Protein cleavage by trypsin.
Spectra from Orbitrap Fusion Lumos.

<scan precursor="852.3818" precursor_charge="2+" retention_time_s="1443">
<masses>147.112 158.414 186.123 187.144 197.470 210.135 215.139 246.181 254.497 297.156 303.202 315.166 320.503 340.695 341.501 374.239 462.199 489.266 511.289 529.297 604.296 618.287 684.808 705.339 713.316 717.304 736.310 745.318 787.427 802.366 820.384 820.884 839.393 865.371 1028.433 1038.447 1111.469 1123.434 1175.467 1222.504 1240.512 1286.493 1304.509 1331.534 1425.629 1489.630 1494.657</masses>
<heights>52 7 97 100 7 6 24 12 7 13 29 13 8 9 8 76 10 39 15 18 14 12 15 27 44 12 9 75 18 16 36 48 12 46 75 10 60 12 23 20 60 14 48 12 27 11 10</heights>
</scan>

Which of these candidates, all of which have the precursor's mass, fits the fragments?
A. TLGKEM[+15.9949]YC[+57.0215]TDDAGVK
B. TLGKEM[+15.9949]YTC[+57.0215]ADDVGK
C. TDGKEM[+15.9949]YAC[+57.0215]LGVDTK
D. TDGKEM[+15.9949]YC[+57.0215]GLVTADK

Candidate A, TLGKEM[+15.9949]YC[+57.0215]TDDAGVK.

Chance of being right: 99%
Interpreted peaks:
  147.112 y1
  186.123 int. GK
  187.144 a2
  215.139 b2
  246.181 y2
  297.156 int. GKE-H2O
  303.202 y3
  315.166 int. GKE
  374.239 y4
  462.199 int. GKEM[+15.9949]
  489.266 y5
  511.289 b5-H2O
  529.297 b5
  604.296 y6
  705.339 y7
  713.316 y13-CH4SO++
  736.310 y13-H2O++
  745.318 y13++
  820.384 parent-CH4SO++
  820.884 parent-CH4SO++ isotope
  839.393 b7
  865.371 y8
  1028.433 y9
  1111.469 y10-CH4SO
  1175.467 y10
  1240.512 y11-CH4SO
  1286.493 y11-H2O
  1304.509 y11
  1425.629 y13-CH4SO
  1489.630 y13